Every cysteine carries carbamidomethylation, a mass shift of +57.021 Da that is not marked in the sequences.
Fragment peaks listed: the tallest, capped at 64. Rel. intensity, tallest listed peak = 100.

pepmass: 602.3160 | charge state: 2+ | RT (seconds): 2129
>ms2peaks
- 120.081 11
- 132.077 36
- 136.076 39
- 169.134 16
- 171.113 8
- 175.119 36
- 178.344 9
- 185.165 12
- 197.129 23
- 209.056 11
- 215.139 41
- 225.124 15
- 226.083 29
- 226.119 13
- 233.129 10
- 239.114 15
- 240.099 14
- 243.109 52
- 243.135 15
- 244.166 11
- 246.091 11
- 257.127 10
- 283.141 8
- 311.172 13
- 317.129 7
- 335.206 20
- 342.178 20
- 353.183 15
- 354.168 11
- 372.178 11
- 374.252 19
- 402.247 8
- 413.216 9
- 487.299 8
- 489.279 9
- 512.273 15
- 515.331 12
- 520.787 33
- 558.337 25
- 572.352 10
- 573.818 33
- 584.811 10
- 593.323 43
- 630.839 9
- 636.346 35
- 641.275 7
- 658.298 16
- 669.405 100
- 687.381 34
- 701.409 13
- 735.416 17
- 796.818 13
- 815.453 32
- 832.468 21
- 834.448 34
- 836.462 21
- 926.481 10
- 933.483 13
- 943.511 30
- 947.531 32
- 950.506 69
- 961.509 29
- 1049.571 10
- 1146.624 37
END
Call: YPQNWIQVR
Match confidence: 0.99
Chemical formula: C56H82N16O14
Precursor error: -1.8 ppm
Cleavages seen: 7 of 8
Observed mass: 1202.617 Da
Matched peaks:
175.12  y1
402.25  y3
515.33  y4
701.41  y5
815.45  y6
943.51  y7
520.79  y8++
926.48  y7-NH3
512.27  y8-NH3++
233.13  a2
136.08  immonium Y
Likely co-fragmented peptide: EIEYPGQVLR, charge 2, m/z 602.32; its peaks: b2 243.14, b3 372.18, y5 572.35, y6 669.41, y7 832.47, y8 961.51

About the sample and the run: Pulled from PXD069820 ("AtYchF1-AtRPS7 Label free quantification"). Organism: Arabidopsis thaliana. Sample details: material: whole seedlings; time: 11 days old. Enzymatic digestion was performed using trypsin. Fragmentation was carried out by HCD, with Orbitrap Fusion Lumos as the instrument.